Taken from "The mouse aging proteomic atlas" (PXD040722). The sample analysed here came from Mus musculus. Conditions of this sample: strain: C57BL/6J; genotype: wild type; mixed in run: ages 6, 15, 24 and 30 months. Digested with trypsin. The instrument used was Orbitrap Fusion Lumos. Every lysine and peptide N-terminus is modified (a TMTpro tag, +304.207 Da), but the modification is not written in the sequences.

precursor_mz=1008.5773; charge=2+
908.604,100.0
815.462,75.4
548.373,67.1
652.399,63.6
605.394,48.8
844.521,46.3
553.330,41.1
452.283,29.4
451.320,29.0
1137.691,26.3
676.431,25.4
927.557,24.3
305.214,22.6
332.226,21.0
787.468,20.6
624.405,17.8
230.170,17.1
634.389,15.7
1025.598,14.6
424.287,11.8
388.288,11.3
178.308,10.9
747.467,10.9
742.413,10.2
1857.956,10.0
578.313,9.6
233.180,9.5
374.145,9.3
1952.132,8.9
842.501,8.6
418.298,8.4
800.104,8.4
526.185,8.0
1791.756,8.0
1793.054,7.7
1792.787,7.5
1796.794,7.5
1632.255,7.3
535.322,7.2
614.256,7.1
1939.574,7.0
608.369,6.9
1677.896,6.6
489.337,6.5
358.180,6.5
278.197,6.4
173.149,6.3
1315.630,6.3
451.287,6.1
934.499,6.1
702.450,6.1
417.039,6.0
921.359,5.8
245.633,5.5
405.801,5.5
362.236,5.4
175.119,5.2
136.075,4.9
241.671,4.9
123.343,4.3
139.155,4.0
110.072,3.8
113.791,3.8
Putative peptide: FTVYPIM[+15.9949]PAAGPK (prob. 0.99)
Mods: oxidation on M7 | Elemental formula: C83[13C]14H152N16[15N]4O23S | Error: -0.5 ppm | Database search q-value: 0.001
Marked peaks: 451.32 (y1) | 548.37 (y2) | 605.39 (y3) | 676.43 (y4) | 747.47 (y5) | 844.52 (y6) | 452.28 (b1) | 553.33 (b2) | 652.40 (b3) | 815.46 (b4) | 1025.60 (b6) | 927.56 (y7-CH4SO) | 1137.69 (y9-CH4SO) | 535.32 (b2-H2O) | 634.39 (b3-H2O) | 424.29 (a1) | 624.41 (a3) | 787.47 (a4) | 358.18 (int. PIM[+15.9949]) | 136.08 (imm Y) | 305.21 (intact tag)